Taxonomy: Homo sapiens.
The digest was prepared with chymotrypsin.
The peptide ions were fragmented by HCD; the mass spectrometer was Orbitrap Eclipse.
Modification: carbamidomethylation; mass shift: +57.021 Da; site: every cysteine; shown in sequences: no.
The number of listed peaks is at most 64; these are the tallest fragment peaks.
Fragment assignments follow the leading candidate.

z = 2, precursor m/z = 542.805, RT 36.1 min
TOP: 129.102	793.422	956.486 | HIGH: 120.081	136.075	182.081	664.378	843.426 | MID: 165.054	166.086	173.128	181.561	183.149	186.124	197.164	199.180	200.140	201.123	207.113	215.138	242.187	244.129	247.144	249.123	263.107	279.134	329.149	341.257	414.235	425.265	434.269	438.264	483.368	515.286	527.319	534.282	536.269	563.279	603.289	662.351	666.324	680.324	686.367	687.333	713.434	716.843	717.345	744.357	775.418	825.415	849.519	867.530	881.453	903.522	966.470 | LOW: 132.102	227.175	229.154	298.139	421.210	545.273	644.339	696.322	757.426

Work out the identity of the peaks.
182.081 = y1 +Y; 329.149 = y2 +F; 687.333 = y5 +KET; 744.357 = y6 +G; 843.426 = y7 +V; 242.187 = b2 +KL; 341.257 = b3 +V; 903.522 = b8; 825.415 = y7-H2O; 120.081 = imm F; 136.075 = imm Y

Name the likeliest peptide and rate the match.
* KLVGKETFY: confident, 99%

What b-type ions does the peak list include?
b2, b3 and b8.

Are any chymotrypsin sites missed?
2, located after L2 and F8.

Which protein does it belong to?
Fas apoptotic inhibitory molecule 1 (FAIM, Q9NVQ4), residues 47 to 55.

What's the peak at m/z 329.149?
The annotation at m/z 329.149 is y2, which stands for the last 2 residues (FY), charge 1+.